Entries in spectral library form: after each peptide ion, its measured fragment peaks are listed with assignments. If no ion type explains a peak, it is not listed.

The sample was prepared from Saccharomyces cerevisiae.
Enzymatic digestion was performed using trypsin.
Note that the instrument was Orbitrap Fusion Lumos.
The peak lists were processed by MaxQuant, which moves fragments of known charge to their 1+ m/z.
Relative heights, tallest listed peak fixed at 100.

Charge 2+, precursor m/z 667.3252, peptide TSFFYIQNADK
189.087   19% [b2] | 262.141   8% [y2] | 318.146   39% [b3-18] |
336.155   13% [b3] | 356.194   30% [IQN internal] | 447.221   22% [y4] |
558.253   19% [y5-17] | 575.280   25% [y5] | 688.364   48% [y6] |
834.407   10% [y7-17] | 851.427   100% [y7] | 998.496   81% [y8] |
1145.565   30% [y9]
How sure: confident, 99%

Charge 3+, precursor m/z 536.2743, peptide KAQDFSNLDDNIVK
183.113   5% [b2-17] | 185.165   10% [IV-28 internal] | 200.140   10% [b2] |
202.083   5% [SN internal] | 213.160   4% [IV internal] | 228.135   5% [NL internal] |
230.078   9% [DN internal] | 235.108   6% [FS internal] | 246.182   20% [y2] |
310.188   4% [b3-18] | 315.131   5% [AQD internal] | 315.166   4% [SNL internal] |
328.199   9% [b3] | 343.162   9% [NLD internal] | 345.105   17% [DDN internal] |
359.266   5% [y3] | 425.215   4% [b4-18] | 426.199   5% [b4-17] |
430.194   10% [SNLD internal] | 443.226   42% [b4] | 458.189   17% [NLDD internal] |
473.309   13% [y4] | 562.300   9% [a5] | 572.284   4% [b5-18] |
573.269   5% [b5-17] | 588.336   42% [y5] | 590.295   29% [b5] |
659.314   15% [b6-18] | 677.327   22% [b6] | 703.363   100% [y6] |
773.359   6% [b7-18] | 774.345   19% [b7-17] | 791.369   54% [b7] |
816.447   29% [y7] | 913.464   12% [y8-17] | 930.490   14% [y8] |
1000.496   10% [y9-17] | 1017.522   4% [y9] | 1231.523   6% [b11-17] |
1248.549   5% [b11]
How sure: confident, 99%

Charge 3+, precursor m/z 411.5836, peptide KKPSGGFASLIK
257.198   6% [b2] | 260.197   45% [y2] | 272.160   14% [ASL internal] |
299.136   21% [PSGG internal] | 373.282   13% [y3] | 460.314   72% [y4] |
531.351   100% [y5] | 538.299   12% [b6-17] | 555.327   15% [b6] |
685.366   13% [b7-17] | 735.445   9% [y7] | 842.451   8% [b9-18] |
843.440   12% [b9-17] | 860.466   11% [b9] | 879.489   7% [y9]
How sure: confident, 99%

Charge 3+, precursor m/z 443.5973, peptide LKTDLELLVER
185.165   6% [LV-28 internal] | 199.181   25% [LL-28 internal] | 201.124   8% [DL-28 internal] |
213.160   5% [LV internal] | 215.139   4% [LE-28 internal] | 217.082   5% [TD internal] |
227.176   6% [LL internal] | 229.119   6% [DL internal] | 242.187   6% [b2] |
243.134   6% [LE internal] | 287.137   10% [y2-17] | 304.162   30% [y2] |
330.166   6% [TDL internal] | 386.205   4% [y3-17] | 403.231   100% [y3] |
440.251   4% [b4-18] | 458.262   14% [b4] | 459.209   11% [TDLE internal] |
516.315   97% [y4] | 543.349   10% [a5] | 571.346   11% [b5] |
629.399   49% [y5] | 682.376   8% [b6-18] | 700.390   34% [b6] |
740.430   5% [y6-18] | 758.441   7% [y6] | 795.461   6% [b7-18] |
813.471   20% [b7]
How sure: confident, 99%